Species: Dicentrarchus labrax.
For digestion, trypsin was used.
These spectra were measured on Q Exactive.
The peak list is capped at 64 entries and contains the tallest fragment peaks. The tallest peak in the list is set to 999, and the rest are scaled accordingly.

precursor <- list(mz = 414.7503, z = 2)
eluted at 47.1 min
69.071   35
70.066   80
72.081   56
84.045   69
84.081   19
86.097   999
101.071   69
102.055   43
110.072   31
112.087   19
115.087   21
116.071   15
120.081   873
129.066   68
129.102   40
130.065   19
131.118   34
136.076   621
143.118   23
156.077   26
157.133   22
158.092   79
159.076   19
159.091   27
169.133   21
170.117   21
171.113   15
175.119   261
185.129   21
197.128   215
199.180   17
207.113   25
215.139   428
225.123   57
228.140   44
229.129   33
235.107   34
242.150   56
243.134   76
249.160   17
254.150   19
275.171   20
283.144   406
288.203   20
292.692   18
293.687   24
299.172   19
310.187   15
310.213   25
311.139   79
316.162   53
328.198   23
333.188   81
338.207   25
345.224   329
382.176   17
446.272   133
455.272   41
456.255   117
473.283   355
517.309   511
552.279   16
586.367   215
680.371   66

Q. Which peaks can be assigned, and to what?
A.
84.045,Imm-E-H2O
86.097,Imm-L/I
101.071,Imm-Q
102.055,a1
112.087,Imm-R-NH3
143.118,int GL-CO
158.092,y1-NH3
171.113,int GL
175.119,y1
215.139,a2
225.123,b2-H2O
242.150,int IQ
243.134,b2
288.203,y2
293.687,y5^2
299.172,int IQG
328.198,y3-NH3
338.207,b3-H2O
345.224,y3
455.272,y4-H2O
456.255,y4-NH3
473.283,y4
586.367,y5

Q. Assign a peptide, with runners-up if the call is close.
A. {"EIIQGLR": 0.98}